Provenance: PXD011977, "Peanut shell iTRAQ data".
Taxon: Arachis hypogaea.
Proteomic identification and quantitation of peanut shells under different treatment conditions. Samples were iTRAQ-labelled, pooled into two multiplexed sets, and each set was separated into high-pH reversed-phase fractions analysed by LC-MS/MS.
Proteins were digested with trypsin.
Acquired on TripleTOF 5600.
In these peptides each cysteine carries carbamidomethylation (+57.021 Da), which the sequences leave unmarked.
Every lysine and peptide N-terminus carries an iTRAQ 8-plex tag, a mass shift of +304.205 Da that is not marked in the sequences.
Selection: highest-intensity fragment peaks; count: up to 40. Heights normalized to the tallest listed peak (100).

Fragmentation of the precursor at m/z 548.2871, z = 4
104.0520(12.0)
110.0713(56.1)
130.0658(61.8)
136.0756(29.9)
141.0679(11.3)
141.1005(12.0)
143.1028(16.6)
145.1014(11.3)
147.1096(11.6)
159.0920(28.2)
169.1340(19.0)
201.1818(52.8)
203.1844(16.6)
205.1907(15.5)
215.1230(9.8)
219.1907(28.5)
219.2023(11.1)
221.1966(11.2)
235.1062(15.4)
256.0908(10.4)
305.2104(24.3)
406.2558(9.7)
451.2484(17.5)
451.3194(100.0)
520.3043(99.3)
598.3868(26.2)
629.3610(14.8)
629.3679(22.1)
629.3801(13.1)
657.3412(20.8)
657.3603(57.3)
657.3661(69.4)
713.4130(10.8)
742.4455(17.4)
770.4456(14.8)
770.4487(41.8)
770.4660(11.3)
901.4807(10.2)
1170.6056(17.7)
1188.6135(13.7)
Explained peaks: 104.0520: immonium M, 110.0713: immonium H, 159.0920: immonium W, 305.2104: intact tag, 406.2558: b1+, 451.2484: b5++, 451.3194: y1+, 520.3043: b2+, 598.3868: y2+, 629.3679: a3+, 657.3603: b3+, 713.4130: y3+, 770.4456: b4+, 901.4807: b5+, 1170.6056: b7-H2O+, 1188.6135: b7+
Proposed peptide: TNHIMWTMGTDFK
Est. probability: 99%
Chemical formula: C84[13C]14H152N24[15N]2O26S2; Cleavages seen: 9 of 12; Residues the ladder does not order: W6-T7, M8-T10